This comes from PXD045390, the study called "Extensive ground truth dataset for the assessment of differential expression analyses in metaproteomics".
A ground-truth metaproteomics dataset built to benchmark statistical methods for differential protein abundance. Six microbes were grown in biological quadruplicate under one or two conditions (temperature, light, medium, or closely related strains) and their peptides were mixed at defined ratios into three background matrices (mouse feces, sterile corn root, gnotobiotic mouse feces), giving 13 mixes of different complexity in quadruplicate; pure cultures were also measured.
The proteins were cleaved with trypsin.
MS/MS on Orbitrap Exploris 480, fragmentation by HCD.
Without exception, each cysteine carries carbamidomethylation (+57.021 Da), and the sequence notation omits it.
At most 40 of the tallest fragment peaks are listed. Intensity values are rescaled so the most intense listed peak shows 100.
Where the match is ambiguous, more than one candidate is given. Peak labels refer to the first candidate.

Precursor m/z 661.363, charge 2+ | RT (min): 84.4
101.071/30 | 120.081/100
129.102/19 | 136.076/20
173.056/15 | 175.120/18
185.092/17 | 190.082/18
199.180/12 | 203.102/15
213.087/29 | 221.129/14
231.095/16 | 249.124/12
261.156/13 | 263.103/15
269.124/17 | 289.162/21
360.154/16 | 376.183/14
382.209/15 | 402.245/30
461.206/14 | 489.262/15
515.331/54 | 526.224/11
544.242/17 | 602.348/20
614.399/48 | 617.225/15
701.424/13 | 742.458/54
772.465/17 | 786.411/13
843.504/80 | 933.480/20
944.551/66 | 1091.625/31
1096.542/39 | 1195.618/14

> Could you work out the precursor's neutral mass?
M = (m/z − 1.00728) × 2 = 1320.711 Da.

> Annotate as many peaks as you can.
175.120 [y1 +R], 289.162 [y2 +N], 402.245 [y3 +L], 515.331 [y4 +L], 614.399 [y5 +V], 742.458 [y6 +Q], 843.504 [y7 +T], 944.551 [y8 +T], 1091.625 [y9 +F], 231.095 [b2 +ET], 213.087 [b2-H2O], 360.154 [b3-H2O], 461.206 [b4-H2O], 203.102 [a2], 221.129 [internal-TF-CO], 249.124 [internal-TF], 101.071 [imm(Q)], 120.081 [imm(F)]

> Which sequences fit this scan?
1. ETFTTQVLLNR, probability 0.99

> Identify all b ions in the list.
b2.

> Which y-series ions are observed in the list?
y1, y2, y3, y4, y5, y6, y7, y8 and y9.

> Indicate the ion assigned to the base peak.
The peak at m/z 120.081 belongs to imm(F), i.e. the immonium ion of phenylalanine.